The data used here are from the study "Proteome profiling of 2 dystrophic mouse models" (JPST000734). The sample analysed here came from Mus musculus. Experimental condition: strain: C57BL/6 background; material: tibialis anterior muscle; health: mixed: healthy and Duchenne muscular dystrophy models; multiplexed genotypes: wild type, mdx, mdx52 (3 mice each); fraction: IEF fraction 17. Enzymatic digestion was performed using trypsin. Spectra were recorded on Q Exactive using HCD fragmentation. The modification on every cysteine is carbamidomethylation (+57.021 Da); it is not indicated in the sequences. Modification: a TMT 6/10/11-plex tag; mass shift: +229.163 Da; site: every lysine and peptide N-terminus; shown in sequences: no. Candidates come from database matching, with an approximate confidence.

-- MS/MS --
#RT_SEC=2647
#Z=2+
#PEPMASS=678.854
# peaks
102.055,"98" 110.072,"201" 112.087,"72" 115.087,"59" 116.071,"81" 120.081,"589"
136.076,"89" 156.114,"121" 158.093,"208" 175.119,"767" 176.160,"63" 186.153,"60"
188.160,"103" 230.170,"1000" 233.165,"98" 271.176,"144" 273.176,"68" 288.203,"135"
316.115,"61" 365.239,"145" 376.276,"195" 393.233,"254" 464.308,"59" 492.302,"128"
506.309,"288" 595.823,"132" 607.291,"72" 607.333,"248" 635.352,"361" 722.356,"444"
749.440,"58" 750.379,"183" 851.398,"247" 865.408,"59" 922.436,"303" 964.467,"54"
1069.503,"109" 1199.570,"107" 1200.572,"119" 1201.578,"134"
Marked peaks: 230.170 (whole tag) | 175.119 (y1) | 120.081 (immonium F) | 722.356 (b4) | 635.352 (y5) | 922.436 (b6) | 506.309 (y4) | 393.233 (b1) | 607.333 (b3) | 851.398 (b5) | 158.093 (y1-17) | 750.379 (y6) | 365.239 (a1) | 271.176 (y2-17) | 288.203 (y2) | 492.302 (b2) | 1069.503 (b7) | 102.055 (immonium E) | 136.076 (immonium Y) | 112.087 (immonium R-17) | 316.115 (internal-DEA) | 464.308 (a2) | 865.408 (y7) | 964.467 (y8)
Best candidate: YVDDEAFIR - 99%
Mods: only the fixed ones | Calculated mass: 1355.6924 Da | Intensity explained: 78% | Bond coverage: 8 of 8 | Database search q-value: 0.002 | Measured neutral mass: 1355.693 Da